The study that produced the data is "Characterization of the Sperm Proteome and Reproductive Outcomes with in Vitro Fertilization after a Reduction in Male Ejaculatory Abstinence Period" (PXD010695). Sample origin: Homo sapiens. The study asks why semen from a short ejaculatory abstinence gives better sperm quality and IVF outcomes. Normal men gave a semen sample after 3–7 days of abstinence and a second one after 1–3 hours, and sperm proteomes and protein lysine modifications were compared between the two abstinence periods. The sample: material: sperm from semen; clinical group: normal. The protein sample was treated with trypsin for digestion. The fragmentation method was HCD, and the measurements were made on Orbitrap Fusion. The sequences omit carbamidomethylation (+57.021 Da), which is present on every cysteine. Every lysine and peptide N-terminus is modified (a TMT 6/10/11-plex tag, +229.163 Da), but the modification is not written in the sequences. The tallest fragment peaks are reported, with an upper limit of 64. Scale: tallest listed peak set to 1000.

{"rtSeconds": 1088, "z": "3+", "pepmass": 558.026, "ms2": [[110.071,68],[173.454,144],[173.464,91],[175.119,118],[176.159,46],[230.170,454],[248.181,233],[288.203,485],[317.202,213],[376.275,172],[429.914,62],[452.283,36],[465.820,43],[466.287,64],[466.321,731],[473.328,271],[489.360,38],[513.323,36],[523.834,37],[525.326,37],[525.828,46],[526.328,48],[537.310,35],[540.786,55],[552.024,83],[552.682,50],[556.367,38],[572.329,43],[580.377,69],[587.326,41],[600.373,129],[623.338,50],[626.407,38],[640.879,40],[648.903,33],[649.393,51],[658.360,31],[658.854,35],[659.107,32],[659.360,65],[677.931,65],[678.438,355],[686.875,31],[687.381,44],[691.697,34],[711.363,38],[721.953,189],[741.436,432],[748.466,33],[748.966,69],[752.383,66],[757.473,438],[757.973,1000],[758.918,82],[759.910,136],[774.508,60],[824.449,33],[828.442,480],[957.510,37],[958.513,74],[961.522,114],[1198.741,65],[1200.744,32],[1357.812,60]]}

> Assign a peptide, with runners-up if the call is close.
- SPVLDTKPK: 0.99

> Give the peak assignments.
y4^2+ = 466.321, tag ion = 230.170, b5 = 741.436, y8^2+ = 678.438, y2 = 473.328, b1 = 317.202, y1 = 376.275, b7^2+ = 600.373, precursor-H2O^3+ = 552.024, y6^2+ = 580.377, int. TKP = 556.367, b4 = 626.407, y5^2+ = 523.834, b3 = 513.323, b8^2+ = 648.903

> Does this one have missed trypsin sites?
No, none.

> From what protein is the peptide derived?
Chloride channel CLIC-like protein 1 (CLCC1, Q96S66), residues 464 to 472.

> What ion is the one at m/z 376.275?
m/z: 376.275 | Ion: y1 | Description: the last residue (K), charge 1+